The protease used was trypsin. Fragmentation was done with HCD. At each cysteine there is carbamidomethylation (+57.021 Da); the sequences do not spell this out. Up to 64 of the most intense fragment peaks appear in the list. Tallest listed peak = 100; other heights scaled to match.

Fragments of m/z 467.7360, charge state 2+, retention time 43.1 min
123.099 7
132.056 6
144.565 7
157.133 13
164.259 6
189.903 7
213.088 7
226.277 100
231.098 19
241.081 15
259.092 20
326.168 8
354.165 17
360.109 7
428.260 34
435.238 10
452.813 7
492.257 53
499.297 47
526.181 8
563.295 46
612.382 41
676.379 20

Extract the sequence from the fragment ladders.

The precursor m/z of 467.7360 at charge 2+ translates to a neutral mass of 933.457 Da.

y series from the C-terminal end, starting value H2O + H+ (19.018):
y ion 435.238: +416.220 = a gap that this step does not resolve
y ion 492.257: +57.019 = G
y ion 563.295: +71.038 = A
y ion 676.379: +113.084 = L/I
How far from the last y ion to MH+? 258.09 = tentatively E + E

What the steps support is [gap 258.09]LAG[gap 416.220]; they leave the rest open. Each L may be isoleucine.

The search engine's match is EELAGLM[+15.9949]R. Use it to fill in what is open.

258.09 Da is EE, whose residues add up to 258.085.
416.220 Da is LM[+15.9949]R, whose residues add up to 416.221.
Calculated mass 933.459 Da; observed 933.457 Da.

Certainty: almost certain, 99%
Fragment matches: 435.238 is y3 | 492.257 is y4 | 563.295 is y5 | 676.379 is y6 | 259.092 is b2 | 428.260 is y4-CH4SO | 499.297 is y5-CH4SO | 612.382 is y6-CH4SO | 241.081 is b2-H2O | 354.165 is b3-H2O | 231.098 is a2